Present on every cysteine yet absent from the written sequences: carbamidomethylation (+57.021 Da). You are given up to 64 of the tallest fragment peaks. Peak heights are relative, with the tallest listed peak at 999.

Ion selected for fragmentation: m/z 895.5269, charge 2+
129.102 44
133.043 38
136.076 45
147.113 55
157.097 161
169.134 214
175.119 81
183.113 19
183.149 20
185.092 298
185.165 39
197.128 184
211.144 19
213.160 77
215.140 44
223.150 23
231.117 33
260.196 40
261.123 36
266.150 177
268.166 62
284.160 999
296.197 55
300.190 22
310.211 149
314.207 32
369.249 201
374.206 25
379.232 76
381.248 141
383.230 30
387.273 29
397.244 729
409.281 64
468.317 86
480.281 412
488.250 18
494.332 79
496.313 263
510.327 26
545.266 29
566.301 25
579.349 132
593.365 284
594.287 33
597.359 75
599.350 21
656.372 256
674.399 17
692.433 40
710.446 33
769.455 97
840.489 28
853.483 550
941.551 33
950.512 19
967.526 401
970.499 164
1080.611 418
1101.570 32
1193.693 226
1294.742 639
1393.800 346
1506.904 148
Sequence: SPVLVTLLNPYIGYLK
Estimated confidence: 0.99
Other contenders: none
Modified residues: none; Chemical formula: C87H140N18O22; Calculated mass: 1789.0390 Da; Precursor error: +0.2 ppm; Backbone bonds with an ion: 12 of 15; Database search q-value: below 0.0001; Source protein: Putative fumarate hydratase (fumC, A0A060HQS5); Residues: 403-418; Measured neutral mass: 1789.039 Da; Order not shown by the fragments: S1-P2, P10-Y11, G13-Y14
Peak annotations:
- y1-H2O, 129.102
- Y immonium, 136.076
- y1, 147.113
- a2, 157.097
- PV-CO internal, 169.134
- b2, 185.092
- VL-CO internal, 185.165
- PV internal, 197.128
- VL internal, 213.160
- TL internal, 215.140
- y2, 260.196
- PY internal, 261.123
- b3-H2O, 266.150
- b3, 284.160
- LVT-H2O internal, 296.197
- PVL internal, 310.211
- LVT internal, 314.207
- a4, 369.249
- PYI internal, 374.206
- b4-H2O, 379.232
- b4, 397.244
- PVLV internal, 409.281
- a5, 468.317
- y4, 480.281
- LNPY internal, 488.250
- b5, 496.313
- PVLVT internal, 510.327
- b6-H2O, 579.349
- y5, 593.365
- b6, 597.359
- b7-H2O, 692.433
- b7, 710.446
- y7, 853.483
- y8, 967.526
- y9, 1080.611
- y10, 1193.693
- y11, 1294.742
- y12, 1393.800
- y13, 1506.904

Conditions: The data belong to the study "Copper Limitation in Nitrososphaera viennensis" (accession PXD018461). Biological source: Nitrososphaera viennensis EN76. Sample conditions: strain: EN76; material: cells; treatment: copper limitation (TETA chelator); time: 13 days; extract: TRIzol protein extract. Proteins were proteolysed with trypsin. Instrument of acquisition: Q Exactive Plus. Peaks come from MaxQuant's processed lists, in which most multiply charged fragments are given as 1+.